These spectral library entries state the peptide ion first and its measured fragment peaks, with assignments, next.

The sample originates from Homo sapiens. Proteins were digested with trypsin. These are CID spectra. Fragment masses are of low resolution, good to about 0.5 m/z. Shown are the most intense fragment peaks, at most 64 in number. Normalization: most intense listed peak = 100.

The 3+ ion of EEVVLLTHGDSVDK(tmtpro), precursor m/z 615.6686
(264.19 3)
(283.74 3)
(333.22 6)
(340.16 4) b3-H2O+
(376.71 4)
(411.18 6)
(439.25 14) b4-H2O+
(450.36 2)
(451.33 25) y1+
(452.25 2) y1+ M+1
(457.24 2) b4+
(524.23 3)
(531.30 4) y7++
(551.32 4)
(552.25 17) b5-H2O+
(553.31 3) b5-H2O+ M+1
(565.36 6)
(566.36 100) y2+
(567.33 13) y2+ M+1
(572.77 4)
(573.29 2)
(581.78 22) y8++ or b11-H2O++
(582.29 8)
(582.98 2)
(590.80 8) b11++
(591.29 3)
(597.34 3)
(598.11 4)
(603.73 11)
(604.18 4)
(606.80 2)
(622.25 3)
(622.77 2)
(626.30 2)
(629.28 3)
(629.86 4)
(631.28 12) b12-H2O++
(631.77 7)
(638.36 18) y9++
(638.86 7)
(640.39 5) b12++
(640.81 4)
(665.36 17) y3+
(666.45 3) y3+ M+1
(683.43 3) b6+
(685.83 3)
(694.91 23) y10++
(695.41 10)
(697.87 10) b13++
(698.37 3)
(712.36 3)
(744.38 9) y11++
(744.93 8)
(752.45 2) y4+
(793.94 7) y12++
(794.48 4)
(1075.56 6)
(1076.60 3)
(1093.55 5) b10+
(1144.59 6)
(1145.60 3)
(1162.60 11) y8+
(1163.55 5) y8+ M+1
(1180.62 4) b11+
Estimated probability: 99%